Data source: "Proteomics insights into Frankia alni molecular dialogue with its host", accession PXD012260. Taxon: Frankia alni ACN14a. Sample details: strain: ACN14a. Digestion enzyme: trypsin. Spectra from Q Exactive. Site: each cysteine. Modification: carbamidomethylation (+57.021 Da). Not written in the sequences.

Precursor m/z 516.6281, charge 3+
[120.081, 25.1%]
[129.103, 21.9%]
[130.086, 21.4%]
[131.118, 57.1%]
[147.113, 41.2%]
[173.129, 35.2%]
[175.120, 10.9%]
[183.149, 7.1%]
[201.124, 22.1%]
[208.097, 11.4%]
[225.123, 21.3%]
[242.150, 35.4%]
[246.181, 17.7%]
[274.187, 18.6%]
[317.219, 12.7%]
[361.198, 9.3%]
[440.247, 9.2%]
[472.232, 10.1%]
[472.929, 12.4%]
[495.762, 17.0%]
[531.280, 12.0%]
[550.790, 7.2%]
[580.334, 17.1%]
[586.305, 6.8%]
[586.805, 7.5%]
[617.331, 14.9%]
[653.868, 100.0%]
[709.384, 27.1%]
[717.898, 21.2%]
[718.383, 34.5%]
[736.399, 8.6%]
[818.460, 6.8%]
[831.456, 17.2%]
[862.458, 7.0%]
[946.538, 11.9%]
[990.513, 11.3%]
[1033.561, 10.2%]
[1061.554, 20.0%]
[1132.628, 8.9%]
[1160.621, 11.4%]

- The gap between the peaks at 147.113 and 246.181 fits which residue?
  Spacing 99.068 -> valine (V), residue mass 99.068.

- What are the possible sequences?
  1) LQFGRPIGSFQAVK	confident, 99%

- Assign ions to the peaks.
  y(12)++ 653.868
y(1)+ 147.113
b(2)+ 242.150
y(7)-H2O+ 718.383
y(13)-NH3++ 709.384
immonium F 120.081
y(1)-H2O+ 129.103
y(1)-NH3+ 130.086
b(2)-NH3+ 225.123
y(13)++ 717.898
y(2)+ 246.181
y(11)++ 580.334
y(3)+ 317.219
y(9)+ 946.538
internal-FGR 361.198
y(7)+ 736.399

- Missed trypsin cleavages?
  Missed sites: 0.

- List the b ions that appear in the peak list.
  b2.

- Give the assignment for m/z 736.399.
  The peak at m/z 736.399 is assigned to y(7)+, which represents the last 7 residues (GSFQAVK), charge 1+.

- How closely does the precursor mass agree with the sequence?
  Compared with the calculated m/z (516.6279), the error amounts to +0.3 ppm.